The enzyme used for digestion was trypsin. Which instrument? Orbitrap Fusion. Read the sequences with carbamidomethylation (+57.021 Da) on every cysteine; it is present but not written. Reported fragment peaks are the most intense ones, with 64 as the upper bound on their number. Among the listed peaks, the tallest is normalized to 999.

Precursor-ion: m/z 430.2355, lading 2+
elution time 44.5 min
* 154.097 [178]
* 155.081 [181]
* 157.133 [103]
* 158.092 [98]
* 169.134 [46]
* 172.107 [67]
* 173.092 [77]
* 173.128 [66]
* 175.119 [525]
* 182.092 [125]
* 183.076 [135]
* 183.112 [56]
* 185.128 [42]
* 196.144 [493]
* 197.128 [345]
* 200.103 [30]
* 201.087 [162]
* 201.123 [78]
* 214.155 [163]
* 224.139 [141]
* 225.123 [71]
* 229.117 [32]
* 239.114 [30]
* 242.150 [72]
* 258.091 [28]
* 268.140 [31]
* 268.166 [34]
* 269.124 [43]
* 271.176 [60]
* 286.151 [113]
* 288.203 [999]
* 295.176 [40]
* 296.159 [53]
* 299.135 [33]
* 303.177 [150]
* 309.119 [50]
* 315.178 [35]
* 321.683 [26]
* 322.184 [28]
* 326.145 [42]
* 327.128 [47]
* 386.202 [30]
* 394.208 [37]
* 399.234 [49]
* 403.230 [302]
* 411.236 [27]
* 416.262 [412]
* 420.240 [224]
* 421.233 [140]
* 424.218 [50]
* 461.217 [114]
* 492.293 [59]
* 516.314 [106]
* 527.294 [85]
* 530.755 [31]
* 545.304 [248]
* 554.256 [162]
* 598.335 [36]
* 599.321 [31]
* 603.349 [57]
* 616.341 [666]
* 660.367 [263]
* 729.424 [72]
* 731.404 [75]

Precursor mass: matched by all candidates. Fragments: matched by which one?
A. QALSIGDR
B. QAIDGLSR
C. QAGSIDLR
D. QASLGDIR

Answer: C
Matched b and y ions per candidate: 4 for A, 4 for B, 8 for C and 6 for D.

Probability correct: 99%
Matched peaks: 158.092 y1-NH3, 172.107 a2, 175.119 y1, 182.092 b2-H2O, 183.076 b2-NH3, 200.103 b2, 239.114 b3-H2O, 271.176 y2-NH3, 288.203 y2, 321.683 y6-H2O²⁺, 326.145 b4-H2O, 327.128 b4-NH3, 386.202 y3-NH3, 403.230 y3, 421.233 precursor-H2O²⁺, 516.314 y4, 554.256 b6-H2O, 603.349 y5, 660.367 y6, 731.404 y7
Likely also present: QLAELQR (2+, m/z 429.25): 242.150 b2, 303.177 y2, 416.262 y3, 545.304 y4, 616.341 y5, 729.424 y6